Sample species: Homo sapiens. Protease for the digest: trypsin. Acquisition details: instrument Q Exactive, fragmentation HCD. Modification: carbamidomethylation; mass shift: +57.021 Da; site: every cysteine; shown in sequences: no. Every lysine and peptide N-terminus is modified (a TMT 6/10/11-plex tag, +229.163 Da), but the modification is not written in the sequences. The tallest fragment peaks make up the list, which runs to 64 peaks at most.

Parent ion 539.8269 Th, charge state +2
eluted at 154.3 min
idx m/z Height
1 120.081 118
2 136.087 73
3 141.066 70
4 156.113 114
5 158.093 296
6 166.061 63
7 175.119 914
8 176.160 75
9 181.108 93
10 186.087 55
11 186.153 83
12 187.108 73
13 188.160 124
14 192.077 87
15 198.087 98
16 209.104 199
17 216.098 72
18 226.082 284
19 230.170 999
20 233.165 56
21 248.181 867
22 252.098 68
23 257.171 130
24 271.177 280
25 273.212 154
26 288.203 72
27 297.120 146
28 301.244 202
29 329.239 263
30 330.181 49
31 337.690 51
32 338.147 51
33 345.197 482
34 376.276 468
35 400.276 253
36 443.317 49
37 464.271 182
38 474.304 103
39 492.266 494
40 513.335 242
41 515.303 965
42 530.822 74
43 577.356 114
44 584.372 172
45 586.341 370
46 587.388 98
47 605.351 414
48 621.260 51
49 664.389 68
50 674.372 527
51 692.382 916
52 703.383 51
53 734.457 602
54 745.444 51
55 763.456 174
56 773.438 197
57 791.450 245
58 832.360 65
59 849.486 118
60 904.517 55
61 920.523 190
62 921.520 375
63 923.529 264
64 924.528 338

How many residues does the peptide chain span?
Residues: 7.

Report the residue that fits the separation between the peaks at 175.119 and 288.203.
Delta = 113.084; match: leucine or isoleucine (L/I) (residue mass 113.084).

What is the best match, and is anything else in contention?
DFISVLR
P(correct): 99%

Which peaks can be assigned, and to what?
ion	m/z
whole tag	230.170
b4	692.382
y1	175.119
y6	734.457
b4-H2O	674.372
b2	492.266
b1	345.197
b3	605.351
y1-NH3	158.093
y2-NH3	271.177
b5	791.450
b5-H2O	773.438
a2	464.271
a5	763.456
Imm-F	120.081
a3	577.356
y4	474.304
y5	587.388
p-H2O(2+)	530.822
int(SV)	187.108
y2	288.203
a4	664.389

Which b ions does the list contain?
b1, b2, b3, b4 and b5.

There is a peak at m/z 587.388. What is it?
The peak at m/z 587.388 belongs to y5, i.e. the last 5 residues (ISVLR), charge 1+.

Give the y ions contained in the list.
y1, y2, y4, y5 and y6.

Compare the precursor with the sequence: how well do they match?
+0.7 ppm, based on a calculated m/z of 539.8265.